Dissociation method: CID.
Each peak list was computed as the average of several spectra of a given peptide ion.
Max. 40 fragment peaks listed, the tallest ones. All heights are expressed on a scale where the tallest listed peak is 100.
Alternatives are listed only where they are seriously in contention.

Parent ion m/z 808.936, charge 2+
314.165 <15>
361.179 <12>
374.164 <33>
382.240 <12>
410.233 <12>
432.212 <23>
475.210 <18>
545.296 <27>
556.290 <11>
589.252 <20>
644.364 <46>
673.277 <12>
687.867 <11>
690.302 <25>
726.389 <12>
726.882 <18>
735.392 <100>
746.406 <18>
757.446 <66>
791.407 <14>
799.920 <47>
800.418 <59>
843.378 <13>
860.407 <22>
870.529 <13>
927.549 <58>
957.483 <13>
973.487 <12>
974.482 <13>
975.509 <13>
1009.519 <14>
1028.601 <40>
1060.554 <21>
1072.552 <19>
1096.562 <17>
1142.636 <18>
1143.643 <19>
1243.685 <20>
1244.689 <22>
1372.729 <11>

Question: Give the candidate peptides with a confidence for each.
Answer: FPETNTGIIVLAEGR
Confidence: high, 99%

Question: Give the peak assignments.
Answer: 361.179 -> y3 | 432.212 -> y4 | 545.296 -> y5 | 644.364 -> y6 | 757.446 -> y7 | 870.529 -> y8 | 927.549 -> y9 | 1028.601 -> y10 | 1142.636 -> y11 | 1243.685 -> y12 | 1372.729 -> y13 | 735.392 -> y14²⁺ | 374.164 -> b3 | 475.210 -> b4 | 589.252 -> b5 | 690.302 -> b6 | 860.407 -> b8 | 973.487 -> b9 | 1072.552 -> b10 | 726.389 -> y14-H2O²⁺ | 726.882 -> y14-NH3²⁺ | 673.277 -> b6-NH3 | 843.378 -> b8-NH3 | 799.920 -> precursor-H2O²⁺ | 800.418 -> precursor-NH3²⁺ | 314.165 -> internal LAE | 974.482 -> b9 isotope | 1143.643 -> y11 isotope | 1244.689 -> y12 isotope